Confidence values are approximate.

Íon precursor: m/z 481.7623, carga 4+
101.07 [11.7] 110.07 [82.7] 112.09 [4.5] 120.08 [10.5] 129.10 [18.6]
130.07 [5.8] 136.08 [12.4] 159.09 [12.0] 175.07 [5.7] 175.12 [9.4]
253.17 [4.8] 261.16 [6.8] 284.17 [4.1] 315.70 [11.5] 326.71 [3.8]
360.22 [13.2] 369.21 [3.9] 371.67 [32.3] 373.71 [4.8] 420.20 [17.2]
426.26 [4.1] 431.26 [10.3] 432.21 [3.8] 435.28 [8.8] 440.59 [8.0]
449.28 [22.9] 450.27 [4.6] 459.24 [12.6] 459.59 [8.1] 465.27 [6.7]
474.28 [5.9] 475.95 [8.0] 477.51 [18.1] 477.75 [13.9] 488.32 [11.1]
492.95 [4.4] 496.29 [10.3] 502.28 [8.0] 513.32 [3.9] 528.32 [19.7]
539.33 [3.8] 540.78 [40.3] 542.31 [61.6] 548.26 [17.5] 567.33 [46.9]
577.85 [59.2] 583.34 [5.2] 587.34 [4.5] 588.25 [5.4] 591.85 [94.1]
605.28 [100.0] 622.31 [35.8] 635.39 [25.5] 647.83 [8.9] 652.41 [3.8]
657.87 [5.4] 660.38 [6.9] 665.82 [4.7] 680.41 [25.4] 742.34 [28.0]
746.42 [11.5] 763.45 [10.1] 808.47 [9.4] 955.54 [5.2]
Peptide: RFGLRPAVWVHGQAC[+71.0371]R 75%; else another sequence or form 25%
Neutral mass: 1923.020 Da
Assignments:
101.07 imm. Q
110.07 imm. H
112.09 imm. R-17
120.08 imm. F
159.09 imm. W
175.12 y1
315.70 b5^2+
371.67 y6^2+
420.20 y3
440.59 b11^3+
449.28 b8^2+
459.59 b12^3+
474.28 b4
477.51 prec-17^4+
477.75 prec-17^4+ iso1
502.28 b13^3+
542.31 b9^2+
548.26 y4
583.34 b10-17^2+
591.85 b10^2+
605.28 y5
647.83 y11^2+
660.38 b11^2+
742.34 y6

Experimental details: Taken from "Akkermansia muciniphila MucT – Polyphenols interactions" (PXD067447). Material from Akkermansia muciniphila ATCC BAA-835 was analysed. Sample details: strain: MucT (ATCC BAA-835); material: cells; medium: basal medium; treatment: vehicle control; time: 12 h. Protease for the digest: trypsin. The instrument in this experiment was Orbitrap Exploris 480; ions were fragmented by HCD.